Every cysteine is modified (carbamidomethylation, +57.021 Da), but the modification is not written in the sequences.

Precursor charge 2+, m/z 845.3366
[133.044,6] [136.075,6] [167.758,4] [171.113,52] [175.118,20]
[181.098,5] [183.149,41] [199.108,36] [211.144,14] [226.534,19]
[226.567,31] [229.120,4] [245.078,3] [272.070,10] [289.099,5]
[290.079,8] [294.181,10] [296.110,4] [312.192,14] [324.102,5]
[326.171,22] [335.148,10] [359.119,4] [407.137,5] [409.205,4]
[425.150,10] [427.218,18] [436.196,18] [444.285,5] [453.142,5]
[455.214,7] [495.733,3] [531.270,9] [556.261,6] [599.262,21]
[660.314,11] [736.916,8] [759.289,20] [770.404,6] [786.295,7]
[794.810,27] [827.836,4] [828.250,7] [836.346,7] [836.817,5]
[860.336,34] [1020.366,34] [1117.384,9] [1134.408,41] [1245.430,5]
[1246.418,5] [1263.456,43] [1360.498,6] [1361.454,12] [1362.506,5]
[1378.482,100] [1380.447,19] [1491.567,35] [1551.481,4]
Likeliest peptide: TPIDENCTCYTCR
ID confidence: 99%
Theoretical neutral mass: 1688.6593 Da; Precursor mass error: -0.4 ppm; Explained intensity: 80%; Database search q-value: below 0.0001; Organism: Fervidobacterium pennivorans; Precursor neutral mass: 1688.659 Da; Order not shown by the fragments: none
Annotation:
[133.044,6] [imm C(cam)] [136.075,6] [imm Y] [167.758,4] [?] [171.113,52] [a_2+] [175.118,20] [y_1+]
[181.098,5] [b_2-H2O+] [183.149,41] [internal PI-CO] [199.108,36] [b_2+] [211.144,14] [internal PI] [226.534,19] [?]
[226.567,31] [?] [229.120,4] [internal ID] [245.078,3] [internal DE] [272.070,10] [?] [289.099,5] [?]
[290.079,8] [?] [294.181,10] [b_3-H2O+] [296.110,4] [?] [312.192,14] [b_3+] [324.102,5] [internal CY]
[326.171,22] [internal PID] [335.148,10] [y_2+] [359.119,4] [internal DEN] [407.137,5] [internal TCY-H2O] [409.205,4] [b_4-H2O+]
[425.150,10] [internal TCY] [427.218,18] [b_4+] [436.196,18] [y_3+] [444.285,5] [?] [453.142,5] [?]
[455.214,7] [internal PIDE] [495.733,3] [?] [531.270,9] [?] [556.261,6] [b_5+] [599.262,21] [y_4+]
[660.314,11] [?] [736.916,8] [?] [759.289,20] [y_5+] [770.404,6] [?] [786.295,7] [y_12-NH3++]
[794.810,27] [y_12++] [827.836,4] [?] [828.250,7] [?] [836.346,7] [?] [836.817,5] [precursor-NH3++]
[860.336,34] [y_6+] [1020.366,34] [y_7+] [1117.384,9] [y_8-NH3+] [1134.408,41] [y_8+] [1245.430,5] [y_9-H2O+]
[1246.418,5] [y_9-NH3+] [1263.456,43] [y_9+] [1360.498,6] [?] [1361.454,12] [y_10-NH3+] [1362.506,5] [?]
[1378.482,100] [y_10+] [1380.447,19] [?] [1491.567,35] [y_11+] [1551.481,4] [?]

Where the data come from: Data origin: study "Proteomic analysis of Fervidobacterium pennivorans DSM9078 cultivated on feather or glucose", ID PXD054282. Organism of origin: Fervidobacterium pennivorans DSM 9078. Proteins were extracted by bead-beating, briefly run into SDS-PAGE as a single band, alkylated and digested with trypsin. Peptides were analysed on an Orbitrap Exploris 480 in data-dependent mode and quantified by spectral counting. The sample: strain: DSM 9078; genome: CP003260. Proteins were digested with trypsin. The experiment used Orbitrap Exploris 480 as its mass spectrometer.